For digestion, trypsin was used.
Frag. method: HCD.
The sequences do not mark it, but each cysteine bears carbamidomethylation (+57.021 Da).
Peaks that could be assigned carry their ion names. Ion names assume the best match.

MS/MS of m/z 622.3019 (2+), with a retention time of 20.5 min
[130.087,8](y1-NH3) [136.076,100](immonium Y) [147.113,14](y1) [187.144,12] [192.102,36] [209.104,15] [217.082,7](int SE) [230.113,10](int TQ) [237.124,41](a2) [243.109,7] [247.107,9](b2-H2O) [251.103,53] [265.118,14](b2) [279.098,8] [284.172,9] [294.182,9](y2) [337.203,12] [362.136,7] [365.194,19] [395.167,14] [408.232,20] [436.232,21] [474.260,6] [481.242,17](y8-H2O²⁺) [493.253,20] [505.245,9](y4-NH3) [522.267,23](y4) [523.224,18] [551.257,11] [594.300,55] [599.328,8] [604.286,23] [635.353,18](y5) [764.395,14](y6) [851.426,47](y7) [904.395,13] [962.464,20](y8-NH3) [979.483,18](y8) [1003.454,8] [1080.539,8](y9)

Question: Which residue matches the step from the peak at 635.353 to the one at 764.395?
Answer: Observed 129.042, residue mass 129.043, matched to glutamate (E).

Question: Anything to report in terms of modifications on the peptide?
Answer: No, none to report.

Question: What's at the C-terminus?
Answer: Residue: lysine (K).

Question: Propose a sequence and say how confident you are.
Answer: YTQSEINNFK
Assignment confidence: near certain

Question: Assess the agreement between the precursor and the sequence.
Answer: Error +0.9 ppm vs. calculated m/z 622.3013.